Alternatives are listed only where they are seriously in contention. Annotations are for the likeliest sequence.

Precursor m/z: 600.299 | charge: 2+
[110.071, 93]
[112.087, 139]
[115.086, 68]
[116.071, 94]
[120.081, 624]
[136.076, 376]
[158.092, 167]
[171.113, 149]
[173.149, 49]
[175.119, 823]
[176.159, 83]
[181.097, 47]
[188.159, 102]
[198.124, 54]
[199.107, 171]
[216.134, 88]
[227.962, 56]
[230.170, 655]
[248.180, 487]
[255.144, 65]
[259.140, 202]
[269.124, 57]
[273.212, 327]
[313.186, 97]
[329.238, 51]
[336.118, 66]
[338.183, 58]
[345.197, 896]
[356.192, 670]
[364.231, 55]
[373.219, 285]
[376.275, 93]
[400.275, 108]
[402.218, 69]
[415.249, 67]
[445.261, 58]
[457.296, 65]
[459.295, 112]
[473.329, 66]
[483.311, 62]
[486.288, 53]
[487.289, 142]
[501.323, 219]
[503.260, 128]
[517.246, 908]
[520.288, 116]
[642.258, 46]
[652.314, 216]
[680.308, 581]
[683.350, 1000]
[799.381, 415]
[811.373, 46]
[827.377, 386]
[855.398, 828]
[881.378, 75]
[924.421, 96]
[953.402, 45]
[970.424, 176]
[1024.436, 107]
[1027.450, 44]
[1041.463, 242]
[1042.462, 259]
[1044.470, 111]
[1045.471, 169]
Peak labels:
175.119 y1 +R
373.219 y3 +PT
520.288 y4 +F
683.350 y5 +Y
855.398 y7 +GD
345.197 b1 +[TMT6plex]-N[Deamidated]
402.218 b2 +G
517.246 b3 +D
680.308 b4 +Y
827.377 b5 +F
924.421 b6 +P
158.092 y1-17
259.140 y2-17
356.192 y3-17
503.260 y4-17
652.314 a4
799.381 a5
171.113 int(PT-28)
181.097 int(PT-18)
199.107 int(PT)
336.118 int(GDY)
112.087 Imm-R-17
120.081 Imm-F
136.076 Imm-Y
230.170 cleaved tag
Best candidate: [TMT6plex]-N[Deamidated]GDYFPTR
Reliability: firm, 99%
Chemical formula: C51[13C]4H79N12[15N]O17
Matched intensity: 70%
Backbone bonds with an ion: 7 of 7

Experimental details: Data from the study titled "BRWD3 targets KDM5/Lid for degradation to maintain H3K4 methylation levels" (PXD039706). This one is from Drosophila melanogaster. Conditions of this sample: material: embryos; time: 18-24 h after egg laying; extract: anti-HA immunoprecipitation; mixed conditions: BRWD3-HA IP and Oregon-R control IP, 3 replicates each. Protein cleavage by trypsin. Instrument: Orbitrap Fusion (fragmentation by HCD).